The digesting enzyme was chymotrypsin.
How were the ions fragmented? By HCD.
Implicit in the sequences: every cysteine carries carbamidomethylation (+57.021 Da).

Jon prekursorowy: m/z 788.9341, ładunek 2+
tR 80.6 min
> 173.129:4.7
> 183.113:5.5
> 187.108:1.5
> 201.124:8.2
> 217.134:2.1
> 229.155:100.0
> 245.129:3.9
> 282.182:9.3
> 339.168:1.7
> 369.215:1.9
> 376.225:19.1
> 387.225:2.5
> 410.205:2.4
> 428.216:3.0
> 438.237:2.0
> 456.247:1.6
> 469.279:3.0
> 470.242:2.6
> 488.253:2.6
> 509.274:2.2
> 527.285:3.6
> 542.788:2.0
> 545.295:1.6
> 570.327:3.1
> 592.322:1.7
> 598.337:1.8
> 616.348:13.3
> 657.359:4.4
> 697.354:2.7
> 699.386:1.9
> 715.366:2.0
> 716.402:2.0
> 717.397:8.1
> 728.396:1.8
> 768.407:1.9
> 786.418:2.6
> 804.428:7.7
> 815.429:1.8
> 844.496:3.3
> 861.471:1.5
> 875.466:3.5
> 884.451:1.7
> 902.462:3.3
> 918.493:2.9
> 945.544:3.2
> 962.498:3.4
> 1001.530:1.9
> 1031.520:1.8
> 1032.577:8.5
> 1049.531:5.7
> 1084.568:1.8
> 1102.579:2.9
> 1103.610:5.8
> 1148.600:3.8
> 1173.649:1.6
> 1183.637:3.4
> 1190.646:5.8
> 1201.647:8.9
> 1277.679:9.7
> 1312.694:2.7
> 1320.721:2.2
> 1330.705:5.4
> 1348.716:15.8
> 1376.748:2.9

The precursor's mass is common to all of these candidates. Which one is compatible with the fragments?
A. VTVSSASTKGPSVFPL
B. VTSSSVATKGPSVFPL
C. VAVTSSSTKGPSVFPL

It's A: VTVSSASTKGPSVFPL. b and y ions matched to peaks: 18 for A, 12 for B and 12 for C.

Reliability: near certain, 99%
Assignments: 229.16 = y2 +PL, 376.23 = y3 +F, 716.40 = y7, 844.50 = y8 +K, 945.54 = y9 +T, 1032.58 = y10 +S, 1103.61 = y11 +A, 1190.65 = y12 +S, 1277.68 = y13 +S, 1376.75 = y14 +V, 201.12 = b2 +VT, 387.23 = b4 +VS, 545.30 = b6 +SA, 861.47 = b9 +STK, 918.49 = b10 +G, 1102.58 = b12 +PS, 1201.65 = b13 +V, 1348.72 = b14 +F, 183.11 = b2-H2O, 282.18 = b3-H2O, 369.22 = b4-H2O, 456.25 = b5-H2O, 527.29 = b6-H2O, 715.37 = b8-H2O, 1084.57 = b12-H2O, 542.79 = b12-H2O^2, 1183.64 = b13-H2O, 592.32 = b13-H2O^2, 1330.71 = b14-H2O, 173.13 = a2, 1173.65 = a13, 1320.72 = a14, 187.11 = int(VS), 217.13 = int(FP-CO), 245.13 = int(FP)